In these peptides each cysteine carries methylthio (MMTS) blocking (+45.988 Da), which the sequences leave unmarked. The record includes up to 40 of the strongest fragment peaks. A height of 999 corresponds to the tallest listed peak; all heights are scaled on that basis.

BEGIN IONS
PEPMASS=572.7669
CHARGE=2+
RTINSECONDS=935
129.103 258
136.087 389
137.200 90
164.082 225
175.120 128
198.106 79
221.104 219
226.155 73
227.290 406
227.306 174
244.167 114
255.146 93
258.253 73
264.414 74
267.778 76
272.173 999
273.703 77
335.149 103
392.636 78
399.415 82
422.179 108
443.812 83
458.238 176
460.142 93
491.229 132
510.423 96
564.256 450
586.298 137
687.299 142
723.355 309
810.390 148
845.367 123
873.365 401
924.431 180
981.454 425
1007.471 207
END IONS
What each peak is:
mz,ion
175.120,y1 +R
272.173,y2 +P
458.238,y4 +GE
586.298,y5 +Q
723.355,y6 +H
810.390,y7 +S
924.431,y8 +N
981.454,y9 +G
491.229,y9 2+
164.082,b1 +[+26.0157]-H
221.104,b2 +G
335.149,b3 +N
422.179,b4 +S
687.299,b6 +HQ
873.365,b8 +GE
255.146,y2-NH3
136.087,a1
845.367,a8
564.256,parent-NH3 2+
Candidates:
1) [+26.0157]-HGNSHQGEPR | fairly confident
Modifications: an acetaldehyde adduct on the N-terminus; Monoisotopic mass: 1143.5170 Da; Error: +2.0 ppm; Matched intensity: 70%; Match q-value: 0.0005; Precursor neutral mass: 1143.519 Da

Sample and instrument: Sample species: Arabidopsis thaliana. Sample conditions: strain: Col-0; material: seedlings, 7-day-old; extract: streptavidin pull-down of biotinylated proteins, on-bead trypsin digest. The protein sample was treated with trypsin for digestion. The mass spectrometer used was Orbitrap Exploris 480, with HCD as the fragmentation method.